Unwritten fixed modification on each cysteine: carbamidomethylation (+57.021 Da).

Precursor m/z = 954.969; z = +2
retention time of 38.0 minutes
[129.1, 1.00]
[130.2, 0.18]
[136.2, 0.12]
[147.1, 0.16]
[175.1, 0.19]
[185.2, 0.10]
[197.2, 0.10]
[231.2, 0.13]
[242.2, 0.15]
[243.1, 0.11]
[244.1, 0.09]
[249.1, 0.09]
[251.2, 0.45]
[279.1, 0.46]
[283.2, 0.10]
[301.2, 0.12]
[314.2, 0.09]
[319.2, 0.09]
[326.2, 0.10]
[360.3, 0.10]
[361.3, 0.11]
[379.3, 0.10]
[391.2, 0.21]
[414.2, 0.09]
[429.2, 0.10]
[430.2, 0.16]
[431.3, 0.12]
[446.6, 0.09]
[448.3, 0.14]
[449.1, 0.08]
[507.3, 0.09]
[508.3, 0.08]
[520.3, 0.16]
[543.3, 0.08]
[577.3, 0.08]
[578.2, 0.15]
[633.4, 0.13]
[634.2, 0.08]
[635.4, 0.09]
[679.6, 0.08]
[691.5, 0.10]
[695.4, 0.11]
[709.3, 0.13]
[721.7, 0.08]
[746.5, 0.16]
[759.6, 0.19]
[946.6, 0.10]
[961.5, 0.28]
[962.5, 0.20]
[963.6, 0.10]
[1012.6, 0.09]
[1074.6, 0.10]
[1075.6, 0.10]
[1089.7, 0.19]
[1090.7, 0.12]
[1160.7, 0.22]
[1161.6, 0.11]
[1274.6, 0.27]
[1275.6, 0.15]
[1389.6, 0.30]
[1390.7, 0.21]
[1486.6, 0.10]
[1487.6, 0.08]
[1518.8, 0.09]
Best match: DYIKDNAQSQLLESER - almost certain, 99%
Monoisotopic mass: 1907.9225 Da
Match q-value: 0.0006
Neutral mass: 1907.923 Da
Residues whose order the peaks leave open: D1-Y2, S9-Q10, L12-E13, S14-E15
Peak identities: [(136.2, "imm(Y)"), (175.1, "y1"), (251.2, "a2"), (279.1, "b2"), (391.2, "y3"), (520.3, "y4 or b4"), (633.4, "y5"), (635.4, "b5"), (695.4, "y12++ or b12++"), (746.5, "y6"), (759.6, "y13++"), (961.5, "y8"), (962.5, "y8 M+1"), (1089.7, "y9"), (1090.7, "y9 M+1"), (1160.7, "y10"), (1161.6, "y10 M+1"), (1274.6, "y11"), (1275.6, "y11 M+1"), (1389.6, "y12"), (1390.7, "y12 M+1"), (1518.8, "b13")]

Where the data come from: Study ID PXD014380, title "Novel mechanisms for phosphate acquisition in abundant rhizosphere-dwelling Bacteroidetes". Material from Flavobacterium sp. 316 was analysed. Experimental condition: strain: DSM2064 (UW101); treatment: phosphate deplete; dose: 50 µM KH2PO4; medium: Minimal A medium with glucose. Protease for the digest: trypsin. Spectrometer: Orbitrap Fusion ETD. Fragments were measured at unit resolution, so match them within 0.5 m/z.